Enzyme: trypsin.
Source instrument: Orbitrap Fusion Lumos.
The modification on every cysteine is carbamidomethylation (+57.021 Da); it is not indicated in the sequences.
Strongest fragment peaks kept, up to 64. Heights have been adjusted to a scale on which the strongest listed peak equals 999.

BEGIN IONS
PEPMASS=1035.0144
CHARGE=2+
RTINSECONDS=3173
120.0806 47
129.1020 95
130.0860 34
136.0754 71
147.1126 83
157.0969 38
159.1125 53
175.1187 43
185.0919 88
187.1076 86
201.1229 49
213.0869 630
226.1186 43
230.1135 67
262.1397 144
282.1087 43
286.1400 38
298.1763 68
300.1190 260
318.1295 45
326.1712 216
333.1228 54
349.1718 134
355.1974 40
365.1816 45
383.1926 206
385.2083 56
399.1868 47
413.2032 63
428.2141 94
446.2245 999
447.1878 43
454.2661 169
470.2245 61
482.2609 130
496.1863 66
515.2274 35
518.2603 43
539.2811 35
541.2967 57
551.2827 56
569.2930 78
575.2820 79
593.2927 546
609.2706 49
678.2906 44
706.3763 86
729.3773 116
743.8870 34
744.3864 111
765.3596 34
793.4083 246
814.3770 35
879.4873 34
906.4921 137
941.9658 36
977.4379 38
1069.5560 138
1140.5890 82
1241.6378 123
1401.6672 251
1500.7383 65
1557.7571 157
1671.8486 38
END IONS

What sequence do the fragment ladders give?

The neutral mass of the precursor (m/z 1035.0144, 2+) is 2068.014 Da.

For the y series, read from the C-terminus and start from water plus a proton (19.018):
y1 147.1126: +128.0948 = K
y2 262.1397: +115.0271 = D
y3 349.1718: +87.0321 = S
y4 446.2245: +97.0527 = P
y5 593.2927: +147.0682 = F
y6 706.3763: +113.0836 = L/I
y7 793.4083: +87.0320 = S
y8 906.4921: +113.0838 = L/I
y9 1069.5560: +163.0639 = Y
y10 1140.5890: +71.0330 = A
y11 1241.6378: +101.0488 = T
y12 1401.6672: +160.0294 = C(+57.02)
y13 1500.7383: +99.0711 = V
y14 1557.7571: +57.0188 = G
Taking the last y ion from MH+ leaves 511.26 = a gap that this step does not resolve

b series read N-terminus first; origin at a proton (1.007):
b2 187.1076: +186.1003 = a mass that would fit S + V
b4 399.1868: +212.0792 = a mass that would fit D + P
b6 569.2930: +170.1062 = a mass that would fit A + V, or G + L/I

b 399.1868 plus y 1557.7571 differs from the neutral mass plus two protons by 113.08 = L/I

These singly charged ions give only part of the sequence: (186.1003 Da)(212.0792 Da)LGVCTAYLSLFPSDK. Mass does not tell L from I, so L stands for either.

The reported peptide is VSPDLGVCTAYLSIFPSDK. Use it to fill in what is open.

186.1003 = VS (calculated 186.100)
212.0792 = PD (calculated 212.080)
Calculated mass 2068.019 Da; observed 2068.014 Da.

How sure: very high
Labelled peaks: 446.2245 y4, 213.0869 int. PD, 593.2927 y5, 300.1190 int. SPD, 1401.6672 y12, 793.4083 y7, 326.1712 int. PDL, 383.1926 int. PDLG, 1557.7571 y14, 262.1397 y2, 1069.5560 y9, 906.4921 y8, 349.1718 y3, 482.2609 int. PDLGV, 1241.6378 y11, 129.1020 y1-H2O, 428.2141 y4-H2O, 185.0919 int. SP, 187.1076 b2, 706.3763 y6, 147.1126 y1, 1140.5890 y10, 575.2820 y5-H2O, 569.2930 b6, 136.0754 immonium Y, 496.1863 int. CTAY, 1500.7383 y13, 413.2032 int. SPDL, 541.2967 a6, 551.2827 b6-H2O, 385.2083 int. DLGV, 333.1228 int. CTA, 159.1125 a2, 201.1229 int. LS, 399.1868 b4, 120.0806 immonium F, 447.1878 int. FPSD, 282.1087 int. SPD-H2O, 157.0969 int. GV, 286.1400 int. DLG, 941.9658 y17++, 130.0860 y1-NH3